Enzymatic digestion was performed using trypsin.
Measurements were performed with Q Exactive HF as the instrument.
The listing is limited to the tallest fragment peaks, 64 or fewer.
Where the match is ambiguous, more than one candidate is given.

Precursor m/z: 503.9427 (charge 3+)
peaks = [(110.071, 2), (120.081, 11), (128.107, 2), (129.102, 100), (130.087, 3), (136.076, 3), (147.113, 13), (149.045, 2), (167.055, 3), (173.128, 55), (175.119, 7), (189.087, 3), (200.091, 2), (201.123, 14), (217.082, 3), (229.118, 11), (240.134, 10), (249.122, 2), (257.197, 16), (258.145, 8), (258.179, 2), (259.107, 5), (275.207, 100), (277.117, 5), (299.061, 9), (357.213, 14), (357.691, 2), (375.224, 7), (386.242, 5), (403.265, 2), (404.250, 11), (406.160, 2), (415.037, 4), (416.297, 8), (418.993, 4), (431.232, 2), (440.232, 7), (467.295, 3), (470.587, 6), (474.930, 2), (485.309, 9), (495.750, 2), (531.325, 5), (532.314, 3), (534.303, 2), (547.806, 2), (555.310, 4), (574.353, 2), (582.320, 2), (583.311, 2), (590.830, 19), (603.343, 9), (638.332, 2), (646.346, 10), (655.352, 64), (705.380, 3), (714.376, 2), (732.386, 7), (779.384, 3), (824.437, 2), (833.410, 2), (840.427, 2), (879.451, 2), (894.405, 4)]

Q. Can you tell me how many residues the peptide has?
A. Length: 13 residues.

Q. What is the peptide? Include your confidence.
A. SIEALRGHDDKIR (99%)

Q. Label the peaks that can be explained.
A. 175.12 (y1+), 416.30 (y3+), 531.33 (y4+), 646.35 (y5+), 840.43 (y7+), 555.31 (y9++), 590.83 (y10++), 655.35 (y11++), 474.93 (y12+++), 201.12 (b2+), 582.32 (y10-NH3++), 173.13 (a2+), 357.21 (int(DKI)), 110.07 (imm. H)